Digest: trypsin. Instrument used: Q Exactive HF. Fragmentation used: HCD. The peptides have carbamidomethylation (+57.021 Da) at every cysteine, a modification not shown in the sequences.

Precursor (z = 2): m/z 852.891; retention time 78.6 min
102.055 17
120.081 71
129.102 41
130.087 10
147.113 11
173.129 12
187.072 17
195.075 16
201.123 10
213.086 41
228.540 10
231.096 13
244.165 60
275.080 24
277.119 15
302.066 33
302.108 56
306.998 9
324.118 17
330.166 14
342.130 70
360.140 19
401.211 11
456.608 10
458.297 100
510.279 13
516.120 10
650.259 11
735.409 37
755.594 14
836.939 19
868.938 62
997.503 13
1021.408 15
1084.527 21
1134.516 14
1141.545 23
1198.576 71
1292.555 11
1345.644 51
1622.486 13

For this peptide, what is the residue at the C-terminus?
Lysine, i.e. K.

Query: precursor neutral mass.
Subtract 1.00728 from the m/z and multiply the result by 2: 1703.767 Da.

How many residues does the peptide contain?
Number of residues: 16.

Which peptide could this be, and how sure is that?
ETEFGGSDFGGYPTLK (prob. 99%)

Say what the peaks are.
- y1, 147.113
- y4, 458.297
- y7, 735.409
- y9, 997.503
- y10, 1084.527
- y11, 1141.545
- y12, 1198.576
- y13, 1345.644
- b2, 231.096
- b3, 360.140
- y1-H2O, 129.102
- y1-NH3, 130.087
- b2-H2O, 213.086
- b3-H2O, 342.130
- a1, 102.055
- int. EF, 277.119
- immonium F, 120.081

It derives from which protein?
Probable hexosyltransferase MUCI70 (MUCI70, Q9FZ97), residues 206 to 221 (not unique: other genes encoding it, 2).

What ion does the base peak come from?
mz=458.297; ion=y4; description=the last 4 residues (PTLK), charge 1+